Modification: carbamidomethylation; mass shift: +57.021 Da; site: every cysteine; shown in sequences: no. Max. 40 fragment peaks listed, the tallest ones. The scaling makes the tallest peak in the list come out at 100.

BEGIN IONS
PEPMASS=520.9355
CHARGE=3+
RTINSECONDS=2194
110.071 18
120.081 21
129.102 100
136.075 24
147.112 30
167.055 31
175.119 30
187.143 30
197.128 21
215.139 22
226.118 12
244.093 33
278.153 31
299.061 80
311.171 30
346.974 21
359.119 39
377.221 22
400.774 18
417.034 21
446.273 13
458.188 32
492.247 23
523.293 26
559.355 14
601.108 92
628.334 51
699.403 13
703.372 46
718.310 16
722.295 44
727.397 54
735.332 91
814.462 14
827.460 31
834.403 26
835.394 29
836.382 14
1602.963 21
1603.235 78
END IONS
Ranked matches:
* LKAEGEVVNEDVMK (99%)
Molecular formula: C66H113N17O24S; Bonds covered: 7 of 13; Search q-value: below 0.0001; Organism: Schistosoma mansoni; Order not fixed by the main ion series: L1-E6, N9-E10
Annotated peaks:
ion	m/z
y1-H2O	129.102
y1	147.112
y2	278.153
int. NED	359.119
y3	377.221
int. VNED	458.188
y4	492.247
b6	628.334
a7	699.403
y6-NH3	718.310
b7	727.397
y6	735.332
y7	834.403

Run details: Derived from Schistosoma mansoni. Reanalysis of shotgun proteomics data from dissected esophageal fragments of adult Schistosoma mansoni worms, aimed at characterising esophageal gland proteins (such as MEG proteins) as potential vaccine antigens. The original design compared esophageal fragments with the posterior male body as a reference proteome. Experimental condition: material: esophageal fragment of adult worm; time: adult, 45 days after mouse infection. The peptides result from digestion with trypsin. Instrument for these spectra: Q Exactive HF.